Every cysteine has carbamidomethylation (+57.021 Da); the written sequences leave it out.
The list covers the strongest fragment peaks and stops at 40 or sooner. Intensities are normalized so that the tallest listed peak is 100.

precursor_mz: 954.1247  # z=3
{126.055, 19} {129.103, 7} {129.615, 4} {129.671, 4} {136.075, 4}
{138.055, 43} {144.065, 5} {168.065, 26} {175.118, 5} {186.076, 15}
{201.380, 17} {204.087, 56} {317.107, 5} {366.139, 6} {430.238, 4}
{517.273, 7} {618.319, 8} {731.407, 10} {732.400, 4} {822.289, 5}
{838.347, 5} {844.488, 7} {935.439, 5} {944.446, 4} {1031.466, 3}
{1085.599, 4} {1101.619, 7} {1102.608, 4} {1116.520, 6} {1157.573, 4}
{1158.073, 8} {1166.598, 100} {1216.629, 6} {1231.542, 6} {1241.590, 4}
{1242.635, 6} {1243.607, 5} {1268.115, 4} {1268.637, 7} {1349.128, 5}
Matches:
1. NRN[Glycan:HexNAc2Hex2]ISVNDDGSILITSPTGR at M+1 | 90%
Mods: an N-glycan of composition HexNAc2Hex2 on N3
Elemental formula: C115H195N31O53
Intensity explained: 67%
Bond coverage: 7 of 19
Residues the ladder does not order: N1-D9, G10-I12, P17-G19
Matched peaks:
175.12	y1
430.24	y4
517.27	y5
618.32	y6
731.41	y7
844.49	y8
1101.62	y11
138.06	oxonium HexNAc fragment
144.07	oxonium HexNAc fragment
168.07	oxonium HexNAc-2H2O
186.08	oxonium HexNAc-H2O
204.09	oxonium HexNAc
366.14	oxonium HexHexNAc
1166.60	Y1++
1268.12	Y2++

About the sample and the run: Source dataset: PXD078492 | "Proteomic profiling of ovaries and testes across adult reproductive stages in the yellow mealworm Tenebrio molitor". The sample was obtained from Tenebrio molitor. Sample conditions: material: ovary; time: 1 days post-eclosion. Proteolytic enzyme: trypsin. Which instrument and fragmentation? Q Exactive HF and HCD.